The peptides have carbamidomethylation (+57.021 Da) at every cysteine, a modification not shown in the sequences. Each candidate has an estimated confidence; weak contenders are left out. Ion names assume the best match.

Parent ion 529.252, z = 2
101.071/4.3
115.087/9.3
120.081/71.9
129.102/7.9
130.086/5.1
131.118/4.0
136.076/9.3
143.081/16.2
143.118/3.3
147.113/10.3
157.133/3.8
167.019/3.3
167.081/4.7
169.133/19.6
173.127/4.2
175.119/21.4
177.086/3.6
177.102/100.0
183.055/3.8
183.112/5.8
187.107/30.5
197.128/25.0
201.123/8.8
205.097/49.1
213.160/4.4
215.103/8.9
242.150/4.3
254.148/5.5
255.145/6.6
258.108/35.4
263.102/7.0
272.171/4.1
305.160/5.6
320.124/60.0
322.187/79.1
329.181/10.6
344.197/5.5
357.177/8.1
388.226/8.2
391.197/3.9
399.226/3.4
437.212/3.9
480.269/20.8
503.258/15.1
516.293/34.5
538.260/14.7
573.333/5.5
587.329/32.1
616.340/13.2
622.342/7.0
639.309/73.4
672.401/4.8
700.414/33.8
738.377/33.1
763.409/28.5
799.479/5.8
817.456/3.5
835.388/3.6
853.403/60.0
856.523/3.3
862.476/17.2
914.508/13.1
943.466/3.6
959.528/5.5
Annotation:
m/z 175.119: y1
m/z 322.187: y2
m/z 437.212: y3
m/z 538.260: y4
m/z 639.309: y5
m/z 738.377: y6
m/z 853.403: y7
m/z 205.097: b2
m/z 320.124: b3
m/z 305.160: y2-NH3
m/z 835.388: y7-H2O
m/z 177.102: a2
m/z 173.127: int VT-CO
m/z 183.112: int VT-H2O
m/z 187.107: int DV-CO
m/z 201.123: int VT
m/z 215.103: int DV
m/z 263.102: int FD
m/z 120.081: imm F
Rank 1: GFDVTTDFR
Estimated probability: 0.99
Other contenders: -
Molecular formula: C47H68N12O16 | Calculated mass: 1056.4876 Da | Explained intensity: 57% | Backbone bonds with an ion: 7 of 8 | Neutral mass: 1056.489 Da | Residues the ladder does not order: G1-F2
Probably co-isolated: AADVLAPFPR/2 at m/z 528.80, with b2 143.081, b3 258.108, y2 272.171, b4 357.177, y4 516.293, y5 587.329, y6 700.414, y7 799.479, y8 914.508

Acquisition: The biological source of the sample is Marchantia polymorpha. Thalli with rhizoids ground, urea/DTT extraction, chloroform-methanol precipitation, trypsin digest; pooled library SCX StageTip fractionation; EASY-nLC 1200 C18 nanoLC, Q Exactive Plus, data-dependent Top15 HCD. Conditions of this sample: run type: fraction series; material: thallus with rhizoids; pooled conditions: Tak-1, Tak-2, Mpfer-1, Mpmri-1; extract: strong cation exchange fractionation; fraction: SCX fraction 6. Peptides were produced with trypsin as the protease. Precursors were fragmented using HCD; instrument: Q Exactive Plus.